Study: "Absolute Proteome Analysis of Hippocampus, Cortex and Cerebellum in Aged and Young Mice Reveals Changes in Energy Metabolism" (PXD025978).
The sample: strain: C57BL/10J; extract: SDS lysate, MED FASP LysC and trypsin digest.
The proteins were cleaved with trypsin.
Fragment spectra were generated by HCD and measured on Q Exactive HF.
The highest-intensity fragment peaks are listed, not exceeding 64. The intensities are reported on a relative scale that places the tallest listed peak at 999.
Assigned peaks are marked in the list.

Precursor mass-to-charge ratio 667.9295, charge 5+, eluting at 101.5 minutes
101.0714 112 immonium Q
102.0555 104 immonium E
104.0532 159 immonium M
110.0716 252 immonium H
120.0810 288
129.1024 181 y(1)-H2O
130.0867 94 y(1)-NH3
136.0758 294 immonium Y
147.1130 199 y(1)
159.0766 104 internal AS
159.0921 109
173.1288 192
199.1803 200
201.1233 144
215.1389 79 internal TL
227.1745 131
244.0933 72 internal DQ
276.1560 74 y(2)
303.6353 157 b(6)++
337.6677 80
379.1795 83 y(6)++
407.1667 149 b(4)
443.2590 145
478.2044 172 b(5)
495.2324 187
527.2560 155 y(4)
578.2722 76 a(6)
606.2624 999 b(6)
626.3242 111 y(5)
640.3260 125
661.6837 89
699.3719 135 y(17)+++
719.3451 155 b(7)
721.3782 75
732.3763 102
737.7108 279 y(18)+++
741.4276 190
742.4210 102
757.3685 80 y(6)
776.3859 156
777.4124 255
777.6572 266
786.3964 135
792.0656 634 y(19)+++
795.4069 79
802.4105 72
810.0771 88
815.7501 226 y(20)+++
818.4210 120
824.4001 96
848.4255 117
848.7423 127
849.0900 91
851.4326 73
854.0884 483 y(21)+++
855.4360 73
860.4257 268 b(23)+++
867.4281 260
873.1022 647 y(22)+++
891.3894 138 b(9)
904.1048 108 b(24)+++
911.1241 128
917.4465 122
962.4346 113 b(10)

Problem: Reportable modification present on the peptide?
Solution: Yes, the following: cyclisation to pyroglutamate on the N-terminus.

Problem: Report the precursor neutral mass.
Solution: The expression (m/z − 1.00728) × 5 evaluates to 3334.611 Da.

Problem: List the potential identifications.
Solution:
1. [-17.0265]-QASHAQLGDAYDQEIRELRATLEMVNHEK	99%

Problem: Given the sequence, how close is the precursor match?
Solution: Error +3.3 ppm vs. calculated m/z 667.9273.